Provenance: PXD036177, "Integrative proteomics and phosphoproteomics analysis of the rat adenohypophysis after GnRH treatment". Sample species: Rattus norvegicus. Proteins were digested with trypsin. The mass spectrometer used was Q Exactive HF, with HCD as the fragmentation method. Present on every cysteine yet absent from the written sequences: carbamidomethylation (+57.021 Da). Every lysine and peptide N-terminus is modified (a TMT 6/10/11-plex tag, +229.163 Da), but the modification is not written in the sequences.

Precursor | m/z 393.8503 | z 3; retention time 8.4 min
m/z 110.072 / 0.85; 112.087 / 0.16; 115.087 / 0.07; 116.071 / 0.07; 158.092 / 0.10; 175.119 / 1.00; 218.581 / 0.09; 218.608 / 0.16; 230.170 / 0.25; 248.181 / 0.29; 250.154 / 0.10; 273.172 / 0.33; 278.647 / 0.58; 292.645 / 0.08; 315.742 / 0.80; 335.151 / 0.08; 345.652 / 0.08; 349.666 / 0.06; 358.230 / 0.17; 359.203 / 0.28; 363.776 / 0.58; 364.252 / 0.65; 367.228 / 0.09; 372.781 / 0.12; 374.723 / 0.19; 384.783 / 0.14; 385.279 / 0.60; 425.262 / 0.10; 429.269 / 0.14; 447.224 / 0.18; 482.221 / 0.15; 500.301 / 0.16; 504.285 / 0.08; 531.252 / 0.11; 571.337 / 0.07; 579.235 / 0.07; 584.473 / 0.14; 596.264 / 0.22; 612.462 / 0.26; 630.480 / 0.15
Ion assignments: 110.07 -> imm. H, 112.09 -> imm. R-NH3, 158.09 -> y1-NH3, 175.12 -> y1, 230.17 -> cleaved tag, 292.65 -> b3++, 335.15 -> y2, 349.67 -> b4++, 447.22 -> b2, 482.22 -> y3, 579.24 -> y4-NH3, 596.26 -> y4
Candidates, best first:
1) CGHNFCR (prob. 0.99)
Modified residues: only the fixed ones | Elemental formula: C45[13C]4H75N16[15N]O13S2 | Precursor mass error: +1.2 ppm | Share of listed intensity explained: 33% | Bonds covered: 5 of 6 | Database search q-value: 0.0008 | Observed mass: 1178.529 Da